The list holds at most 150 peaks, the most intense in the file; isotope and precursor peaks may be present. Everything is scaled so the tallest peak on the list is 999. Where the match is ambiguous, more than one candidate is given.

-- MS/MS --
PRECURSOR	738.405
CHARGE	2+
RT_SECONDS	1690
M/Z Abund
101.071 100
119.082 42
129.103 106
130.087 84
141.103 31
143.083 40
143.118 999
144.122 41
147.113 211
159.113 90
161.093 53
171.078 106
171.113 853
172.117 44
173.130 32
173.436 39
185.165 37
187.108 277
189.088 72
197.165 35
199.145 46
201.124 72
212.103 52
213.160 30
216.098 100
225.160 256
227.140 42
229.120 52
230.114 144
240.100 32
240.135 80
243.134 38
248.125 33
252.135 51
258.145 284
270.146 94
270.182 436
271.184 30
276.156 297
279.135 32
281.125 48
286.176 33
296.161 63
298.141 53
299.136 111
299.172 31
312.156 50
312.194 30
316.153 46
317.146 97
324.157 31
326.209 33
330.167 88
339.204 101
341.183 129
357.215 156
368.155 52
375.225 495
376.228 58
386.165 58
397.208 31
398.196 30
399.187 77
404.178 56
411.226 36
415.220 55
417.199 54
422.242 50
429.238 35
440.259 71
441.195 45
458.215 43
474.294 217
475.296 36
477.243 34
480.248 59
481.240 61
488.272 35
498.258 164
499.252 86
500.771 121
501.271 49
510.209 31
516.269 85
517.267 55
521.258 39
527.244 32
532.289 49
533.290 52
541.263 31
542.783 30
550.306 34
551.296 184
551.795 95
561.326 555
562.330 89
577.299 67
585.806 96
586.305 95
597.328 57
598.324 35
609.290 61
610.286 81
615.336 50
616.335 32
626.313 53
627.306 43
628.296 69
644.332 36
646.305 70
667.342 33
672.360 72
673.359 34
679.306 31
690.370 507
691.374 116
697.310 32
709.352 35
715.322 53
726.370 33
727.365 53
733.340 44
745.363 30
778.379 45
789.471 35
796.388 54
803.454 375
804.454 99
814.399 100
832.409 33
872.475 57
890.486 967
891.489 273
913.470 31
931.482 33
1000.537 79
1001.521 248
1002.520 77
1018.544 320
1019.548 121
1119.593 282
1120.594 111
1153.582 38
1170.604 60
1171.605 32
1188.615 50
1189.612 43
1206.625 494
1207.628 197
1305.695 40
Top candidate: GLVSTQSLESVVEK
Probability correct: 0.99
Mods: none
Calculated monoisotopic mass: 1474.7879 Da
Cleavage: one end was not made by the enzyme
Residues whose order the peaks leave open: G1-L2
Peaks accounted for: 147.113 -> y1; 276.156 -> y2; 375.225 -> y3; 474.294 -> y4; 561.326 -> y5; 690.370 -> y6; 803.454 -> y7; 890.486 -> y8; 1018.544 -> y9; 1119.593 -> y10; 1206.625 -> y11; 1305.695 -> y12; 171.113 -> b2; 270.182 -> b3; 357.215 -> b4; 129.103 -> y1-H2O; 130.087 -> y1-NH3; 258.145 -> y2-H2O; 672.360 -> y6-H2O; 872.475 -> y8-H2O; 1000.537 -> y9-H2O; 1001.521 -> y9-NH3; 500.771 -> y9-H2O^2; 551.296 -> y10-H2O^2; 1188.615 -> y11-H2O; 339.204 -> b4-H2O; 143.118 -> a2; 159.113 -> int VS-CO; 161.093 -> int ST-CO; 171.078 -> int ST-H2O; 173.130 -> int SL-CO; 185.165 -> int LV-CO; 187.108 -> int VS; 189.088 -> int ST; 199.145 -> int VV; 201.124 -> int SL; 212.103 -> int TQ-H2O; 213.160 -> int LV; 216.098 -> int QS; 229.120 -> int VE; 230.114 -> int TQ; 243.134 -> int LE; 286.176 -> int SVV; 298.141 -> int ESV-H2O; 299.136 -> int STQ-H2O; 312.156 -> int SLE-H2O; 316.153 -> int ESV; 317.146 -> int STQ; 330.167 -> int SLE; 404.178 -> int STQS; 415.220 -> int ESVV; 417.199 -> int SLES; 429.238 -> int LESV; 101.071 -> imm. Q; 144.122 -> a2 iso1; 172.117 -> b2 iso1; 271.184 -> b3 iso1; 376.228 -> y3 iso1; 475.296 -> y4 iso1; 501.271 -> y9-H2O^2 iso1; 551.795 -> y10-H2O^2 iso1; 562.330 -> y5 iso1; 673.359 -> y6-H2O iso1; 691.374 -> y6 iso1; 804.454 -> y7 iso1; 891.489 -> y8 iso1; 1002.520 -> y9-NH3 iso1; 1019.548 -> y9 iso1; 1120.594 -> y10 iso1; 1189.612 -> y11-H2O iso1; 1207.628 -> y11 iso1

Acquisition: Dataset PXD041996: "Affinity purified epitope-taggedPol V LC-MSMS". Species: Arabidopsis thaliana. enzyme=trypsin. These are HCD spectra acquired on Q Exactive.